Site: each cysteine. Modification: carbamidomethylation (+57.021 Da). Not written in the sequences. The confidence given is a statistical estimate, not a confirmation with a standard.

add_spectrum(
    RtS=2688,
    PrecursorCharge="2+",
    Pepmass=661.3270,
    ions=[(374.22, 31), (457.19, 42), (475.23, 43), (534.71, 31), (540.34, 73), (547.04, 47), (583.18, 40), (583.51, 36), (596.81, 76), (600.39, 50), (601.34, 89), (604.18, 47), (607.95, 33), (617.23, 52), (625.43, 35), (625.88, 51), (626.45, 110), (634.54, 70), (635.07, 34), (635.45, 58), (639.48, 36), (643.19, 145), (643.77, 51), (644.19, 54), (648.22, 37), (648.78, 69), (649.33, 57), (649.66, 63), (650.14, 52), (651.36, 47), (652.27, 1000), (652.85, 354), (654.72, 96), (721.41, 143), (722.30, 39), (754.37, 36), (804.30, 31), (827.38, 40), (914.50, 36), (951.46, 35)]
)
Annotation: y6 (721.41) | y8 (951.46) | b5 (601.34) | b5-H2O (583.18) | b7-H2O (827.38) | parent-H2O++ (652.27) | y6 isotope (722.30)
Ranking:
1. EIKDDPFCLGK	90%
Molecular formula: C58H92N14O19S | Theoretical neutral mass: 1320.6384 Da | Error: +0.8 ppm | Cleavages seen: 2 of 10 | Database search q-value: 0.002 | Precursor neutral mass: 1320.639 Da

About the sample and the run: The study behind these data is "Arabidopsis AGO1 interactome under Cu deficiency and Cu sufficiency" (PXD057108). The analysed material came from Arabidopsis thaliana. Conditions of this sample: strain: Col-0; material: seedlings; time: 12 days growth; extract: Strep-Tactin affinity purification of TST-AGO1 complexes. Peptides were produced with trypsin as the protease. MS2 spectra: CID, acquired on Orbitrap Fusion. Expect fragment mass errors of up to 0.5 m/z.